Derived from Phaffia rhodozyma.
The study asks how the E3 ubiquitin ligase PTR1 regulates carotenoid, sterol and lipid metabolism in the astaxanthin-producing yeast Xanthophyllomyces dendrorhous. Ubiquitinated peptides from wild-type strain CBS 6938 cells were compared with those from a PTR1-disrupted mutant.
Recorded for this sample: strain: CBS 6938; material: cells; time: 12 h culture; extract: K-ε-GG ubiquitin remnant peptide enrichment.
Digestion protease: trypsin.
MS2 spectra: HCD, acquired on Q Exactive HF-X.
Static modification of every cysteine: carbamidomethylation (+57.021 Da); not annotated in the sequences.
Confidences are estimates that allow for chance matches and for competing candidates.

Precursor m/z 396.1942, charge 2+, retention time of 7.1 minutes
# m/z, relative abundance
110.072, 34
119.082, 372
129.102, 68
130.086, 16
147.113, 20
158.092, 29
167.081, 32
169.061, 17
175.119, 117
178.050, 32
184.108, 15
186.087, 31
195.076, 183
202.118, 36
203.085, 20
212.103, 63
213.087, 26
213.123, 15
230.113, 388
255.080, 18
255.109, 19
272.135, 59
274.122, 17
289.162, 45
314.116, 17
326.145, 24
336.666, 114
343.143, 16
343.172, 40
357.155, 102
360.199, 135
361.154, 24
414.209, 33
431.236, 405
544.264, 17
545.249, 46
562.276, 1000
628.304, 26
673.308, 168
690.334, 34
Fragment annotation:
| m/z | ion |
|---|---|
| 158.092 | y1-NH3 |
| 175.119 | y1 |
| 186.087 | internal AN |
| 202.118 | a2 |
| 203.085 | internal MA |
| 212.103 | b2-H2O |
| 213.087 | b2-NH3 |
| 230.113 | b2 |
| 272.135 | y2-NH3 |
| 274.122 | internal MAA |
| 289.162 | y2 |
| 343.143 | b3-H2O |
| 343.172 | y3-NH3 |
| 360.199 | y3 |
| 361.154 | b3 |
| 414.209 | y4-NH3 |
| 431.236 | y4 |
| 545.249 | y5-NH3 |
| 562.276 | y5 |
| 673.308 | y6-NH3 |
| 690.334 | y6 |
Suggested sequence: TQMAANR
How sure: 0.99
Mods: none
Chemical formula: C30H54N12O11S
Calculated mass: 790.3756 Da
Precursor mass error: -2.2 ppm
Share of listed intensity explained: 71%
Bond coverage: 6 of 6
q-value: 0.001
Protein match: Mitochondrial carrier (A0A0F7SJV1)
Position in protein: 41-47
Precursor neutral mass: 790.374 Da
Residues the ladder does not order: none